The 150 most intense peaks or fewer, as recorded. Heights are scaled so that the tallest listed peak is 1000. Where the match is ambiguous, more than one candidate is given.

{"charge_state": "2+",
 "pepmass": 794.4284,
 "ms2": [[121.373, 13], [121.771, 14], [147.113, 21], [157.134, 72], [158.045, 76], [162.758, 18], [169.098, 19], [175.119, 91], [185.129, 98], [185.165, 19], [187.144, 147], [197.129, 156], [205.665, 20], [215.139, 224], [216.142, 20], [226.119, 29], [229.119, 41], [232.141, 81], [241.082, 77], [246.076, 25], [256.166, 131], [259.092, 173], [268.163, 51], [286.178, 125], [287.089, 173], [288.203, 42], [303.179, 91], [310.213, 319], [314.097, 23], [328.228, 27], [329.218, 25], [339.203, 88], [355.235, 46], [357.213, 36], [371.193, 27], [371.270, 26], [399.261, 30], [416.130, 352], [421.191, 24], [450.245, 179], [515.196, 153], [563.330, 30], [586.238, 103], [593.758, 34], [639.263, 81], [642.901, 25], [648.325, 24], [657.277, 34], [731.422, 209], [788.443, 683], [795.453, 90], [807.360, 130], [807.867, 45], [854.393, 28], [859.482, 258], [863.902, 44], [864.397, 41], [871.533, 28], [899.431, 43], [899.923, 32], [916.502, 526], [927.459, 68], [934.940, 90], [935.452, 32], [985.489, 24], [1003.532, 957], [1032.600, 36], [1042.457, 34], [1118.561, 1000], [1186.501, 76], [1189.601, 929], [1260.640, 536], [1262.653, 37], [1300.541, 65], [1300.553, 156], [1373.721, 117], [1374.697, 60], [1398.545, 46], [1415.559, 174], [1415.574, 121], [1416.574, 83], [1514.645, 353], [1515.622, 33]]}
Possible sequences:
* LTLAADSGAGPALFAGR, 99%
Modifications: none
Precursor error: +0.4 ppm
Matched intensity: 66%
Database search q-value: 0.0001
Explained peaks: 157.134 -> LA-28 internal, 169.098 -> PA internal, 175.119 -> y1, 185.129 -> LA internal, 187.144 -> a2, 197.129 -> b2-18, 215.139 -> b2, 216.142 -> b2 iso1, 226.119 -> AGP internal, 232.141 -> y2, 256.166 -> LAA internal, 286.178 -> TLA internal, 303.179 -> y3, 310.213 -> b3-18, 328.228 -> b3, 339.203 -> GPAL internal, 357.213 -> TLAA internal, 371.193 -> LAAD internal, 399.261 -> b4, 450.245 -> y4, 563.330 -> y5, 731.422 -> y7, 788.443 -> y8, 859.482 -> y9, 916.502 -> y10, 1003.532 -> y11, 1118.561 -> y12, 1189.601 -> y13, 1260.640 -> y14, 1373.721 -> y15

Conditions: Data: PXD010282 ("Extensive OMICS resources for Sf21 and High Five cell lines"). The study covers Spodoptera frugiperda and Trichoplusia ni. Protease: trypsin. Fragment peaks have been charge-reduced to 1+ wherever their charge could be determined.